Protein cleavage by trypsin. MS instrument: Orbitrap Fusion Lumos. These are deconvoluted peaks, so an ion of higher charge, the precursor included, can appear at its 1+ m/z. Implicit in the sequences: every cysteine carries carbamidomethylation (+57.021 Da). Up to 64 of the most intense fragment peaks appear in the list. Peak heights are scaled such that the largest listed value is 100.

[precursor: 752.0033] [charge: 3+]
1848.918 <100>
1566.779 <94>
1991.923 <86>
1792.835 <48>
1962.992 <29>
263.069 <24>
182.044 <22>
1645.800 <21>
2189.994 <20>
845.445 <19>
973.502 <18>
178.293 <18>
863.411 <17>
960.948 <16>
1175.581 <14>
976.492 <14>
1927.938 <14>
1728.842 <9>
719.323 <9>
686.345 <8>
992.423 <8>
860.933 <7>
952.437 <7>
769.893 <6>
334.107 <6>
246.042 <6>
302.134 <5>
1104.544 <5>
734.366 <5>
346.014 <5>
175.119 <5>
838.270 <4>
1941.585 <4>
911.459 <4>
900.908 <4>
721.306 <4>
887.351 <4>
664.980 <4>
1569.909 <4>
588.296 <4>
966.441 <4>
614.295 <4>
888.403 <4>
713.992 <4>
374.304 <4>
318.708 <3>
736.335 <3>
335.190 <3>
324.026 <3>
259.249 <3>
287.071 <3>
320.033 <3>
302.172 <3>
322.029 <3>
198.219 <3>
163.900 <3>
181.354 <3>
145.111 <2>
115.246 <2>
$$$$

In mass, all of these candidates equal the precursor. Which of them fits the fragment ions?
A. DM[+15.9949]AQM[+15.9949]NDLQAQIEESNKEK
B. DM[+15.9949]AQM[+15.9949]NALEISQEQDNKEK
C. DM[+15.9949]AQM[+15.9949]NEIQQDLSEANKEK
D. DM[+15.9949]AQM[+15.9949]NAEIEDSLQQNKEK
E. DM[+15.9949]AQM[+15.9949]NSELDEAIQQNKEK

A, that is, DM[+15.9949]AQM[+15.9949]NDLQAQIEESNKEK. Count the b and y ions that match: 13 for A, 6 for B, 6 for C, 6 for D and 6 for E.

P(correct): 0.99
Fragment ions:
263.069	b2+
334.107	b3+
588.296	y10++
734.366	y6+
838.270	b7+
863.411	y7+
887.351	b8-CH4SO+
888.403	y15-NH3++
952.437	y16-NH3++
960.948	y16++
976.492	y8+
1104.544	y9+
1175.581	y10+
1645.800	y14+
1728.842	y15-CH4SO+
1792.835	y15+
1927.938	y17-CH4SO+
1991.923	y17+